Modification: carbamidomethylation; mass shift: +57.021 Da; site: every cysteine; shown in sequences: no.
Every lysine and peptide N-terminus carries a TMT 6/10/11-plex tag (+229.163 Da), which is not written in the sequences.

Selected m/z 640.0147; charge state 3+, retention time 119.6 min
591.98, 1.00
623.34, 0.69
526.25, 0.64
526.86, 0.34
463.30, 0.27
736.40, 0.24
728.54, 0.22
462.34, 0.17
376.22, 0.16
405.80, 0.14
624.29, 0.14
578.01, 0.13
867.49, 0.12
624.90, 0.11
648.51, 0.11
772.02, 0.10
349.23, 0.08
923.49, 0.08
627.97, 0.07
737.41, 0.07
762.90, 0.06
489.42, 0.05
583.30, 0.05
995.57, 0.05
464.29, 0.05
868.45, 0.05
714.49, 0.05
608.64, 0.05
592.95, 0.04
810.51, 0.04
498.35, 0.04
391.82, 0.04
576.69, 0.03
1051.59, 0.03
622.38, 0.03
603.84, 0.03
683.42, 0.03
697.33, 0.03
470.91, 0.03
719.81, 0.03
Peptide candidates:
1. SQHDILQMICSK (confidence 0.99)
PTMs: only the fixed ones | Molecular formula: C76[13C]8H142N20[15N]2O24S2 | Calculated mass: 1917.0218 Da | Mass error: +0.3 ppm | Share of listed intensity explained: 79% | Cleavages seen: 8 of 11 | Residues whose order the peaks leave open: S1-D4
Fragment assignments: 349.23 -> b4^2+; 376.22 -> y1; 405.80 -> b5^2+; 462.34 -> b6^2+; 463.30 -> y2; 464.29 -> y2 isotope; 498.35 -> y6^2+; 526.25 -> b7^2+; 591.98 -> b8^2+; 623.34 -> y3; 624.29 -> y3 isotope; 648.51 -> b9^2+; 697.33 -> b4; 728.54 -> b10^2+ or y10-H2O^2+; 736.40 -> y4; 762.90 -> b11-H2O^2+; 772.02 -> b11^2+; 810.51 -> b5; 867.49 -> y5; 868.45 -> y5 isotope; 923.49 -> b6; 995.57 -> y6; 1051.59 -> b7

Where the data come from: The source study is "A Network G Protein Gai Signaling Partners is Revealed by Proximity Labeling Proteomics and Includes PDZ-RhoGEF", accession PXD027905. Organism of origin: Homo sapiens. The study used BioID2 proximity labeling in intact cells to find proteins that selectively interact with the GTP-bound (active) form of Gαi1. Biotinylated proteins from cells expressing BioID2-tagged Gαi1 constructs, including a constitutively active mutant, were compared by TMT 10-plex quantitative proteomics. All conditions are multiplexed in one pooled, fractionated sample. The peptides come from proteins digested with trypsin. Setup: Orbitrap Fusion, CID. Fragment tolerance: 0.5 m/z.